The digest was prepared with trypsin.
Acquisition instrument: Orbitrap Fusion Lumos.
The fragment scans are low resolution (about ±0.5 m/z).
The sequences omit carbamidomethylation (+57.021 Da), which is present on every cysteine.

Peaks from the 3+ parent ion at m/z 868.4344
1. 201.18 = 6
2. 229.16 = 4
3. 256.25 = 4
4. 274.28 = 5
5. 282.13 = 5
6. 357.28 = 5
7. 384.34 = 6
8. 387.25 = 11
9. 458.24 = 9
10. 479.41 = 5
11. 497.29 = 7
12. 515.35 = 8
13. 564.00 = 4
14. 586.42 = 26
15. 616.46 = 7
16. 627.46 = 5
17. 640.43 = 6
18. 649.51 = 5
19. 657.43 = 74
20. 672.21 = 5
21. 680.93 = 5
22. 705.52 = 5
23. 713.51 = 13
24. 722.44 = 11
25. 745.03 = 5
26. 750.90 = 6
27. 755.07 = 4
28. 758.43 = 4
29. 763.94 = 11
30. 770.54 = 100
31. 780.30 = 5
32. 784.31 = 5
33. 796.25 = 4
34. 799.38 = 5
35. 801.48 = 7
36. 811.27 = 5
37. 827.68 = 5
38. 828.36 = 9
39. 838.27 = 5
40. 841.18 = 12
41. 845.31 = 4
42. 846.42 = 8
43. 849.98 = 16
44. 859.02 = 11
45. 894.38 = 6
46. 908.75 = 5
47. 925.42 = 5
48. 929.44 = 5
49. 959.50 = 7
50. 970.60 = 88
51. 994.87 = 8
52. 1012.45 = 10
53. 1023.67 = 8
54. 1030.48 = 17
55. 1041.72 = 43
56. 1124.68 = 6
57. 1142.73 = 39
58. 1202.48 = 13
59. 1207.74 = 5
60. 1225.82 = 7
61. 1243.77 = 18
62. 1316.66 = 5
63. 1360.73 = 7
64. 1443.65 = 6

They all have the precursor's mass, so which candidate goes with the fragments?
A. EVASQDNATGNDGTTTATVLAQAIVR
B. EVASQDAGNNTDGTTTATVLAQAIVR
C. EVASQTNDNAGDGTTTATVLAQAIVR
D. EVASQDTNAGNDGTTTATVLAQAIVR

It's C: EVASQTNDNAGDGTTTATVLAQAIVR.

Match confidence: 0.99
Peak assignments:
| m/z | ion |
|---|---|
| 274.28 | y2 +VR |
| 458.24 | y4 +AI |
| 586.42 | y5 +Q |
| 657.43 | y6 +A |
| 770.54 | y7 +L |
| 970.60 | y9 +TV |
| 1041.72 | y10 +A |
| 1142.73 | y11 +T |
| 1243.77 | y12 +T |
| 994.87 | y20^2+ |
| 229.16 | b2 +EV |
| 515.35 | b5 +ASQ |
| 616.46 | b6 +T |
| 845.31 | b8 +ND |
| 959.50 | b9 +N |
| 1030.48 | b10 +A |
| 1202.48 | b12 +GD |
| 1360.73 | b14 +GT |
| 680.93 | b14^2+ |
| 256.25 | y2-H2O |
| 640.43 | y6-NH3 |
| 1023.67 | y10-H2O |
| 1124.68 | y11-H2O |
| 1225.82 | y12-H2O |
| 282.13 | b3-H2O |
| 497.29 | b5-H2O |
| 828.36 | b8-NH3 |
| 1012.45 | b10-H2O |
| 1443.65 | b15-H2O |
| 722.44 | b15-H2O^2+ |
| 859.02 | b18-H2O^2+ |
| 201.18 | a2 |
| 387.25 | b4 or y3 |